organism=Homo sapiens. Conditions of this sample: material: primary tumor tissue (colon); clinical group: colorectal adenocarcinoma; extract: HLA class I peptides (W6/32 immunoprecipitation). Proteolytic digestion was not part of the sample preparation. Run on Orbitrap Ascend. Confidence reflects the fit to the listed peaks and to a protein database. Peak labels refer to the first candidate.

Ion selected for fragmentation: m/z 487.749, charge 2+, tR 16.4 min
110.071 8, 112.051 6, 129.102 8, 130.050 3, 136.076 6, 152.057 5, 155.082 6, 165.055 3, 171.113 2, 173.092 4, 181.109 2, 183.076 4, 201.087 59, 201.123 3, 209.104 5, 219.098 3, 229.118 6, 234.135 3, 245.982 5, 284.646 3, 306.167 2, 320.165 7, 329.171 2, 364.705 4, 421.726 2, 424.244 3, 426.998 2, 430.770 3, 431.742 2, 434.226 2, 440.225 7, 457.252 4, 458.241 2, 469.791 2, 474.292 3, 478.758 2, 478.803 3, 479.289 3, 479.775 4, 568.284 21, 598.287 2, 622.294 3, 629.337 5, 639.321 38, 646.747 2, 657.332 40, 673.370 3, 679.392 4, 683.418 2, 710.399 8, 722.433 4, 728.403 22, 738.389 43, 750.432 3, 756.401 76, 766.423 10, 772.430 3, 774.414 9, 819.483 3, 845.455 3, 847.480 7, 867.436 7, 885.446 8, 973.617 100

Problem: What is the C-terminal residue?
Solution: A, alanine.

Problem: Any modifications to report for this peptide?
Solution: None to report.

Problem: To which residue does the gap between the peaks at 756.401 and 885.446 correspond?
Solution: Gap 129.045: glutamate (E), residue mass 129.043.

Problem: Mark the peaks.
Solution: 171.113 internal-AV, 173.092 a2, 183.076 b2-H2O, 201.087 b2, 201.123 internal-VE-CO, 219.098 y2, 229.118 internal-VE, 284.646 b5-H2O²⁺, 320.165 b6-H2O²⁺, 329.171 b6²⁺, 434.226 b8-H2O²⁺, 440.225 b4-H2O, 457.252 internal-ATRQ, 458.241 b4, 568.284 b5-H2O, 629.337 a6, 639.321 b6-H2O, 657.332 b6, 673.370 y6, 728.403 a7, 738.389 b7-H2O, 756.401 b7, 774.414 y7, 845.455 y8, 867.436 b8-H2O, 885.446 b8

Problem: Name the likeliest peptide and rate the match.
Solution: EATRQAVEA
Confidence: 99%
Next best: none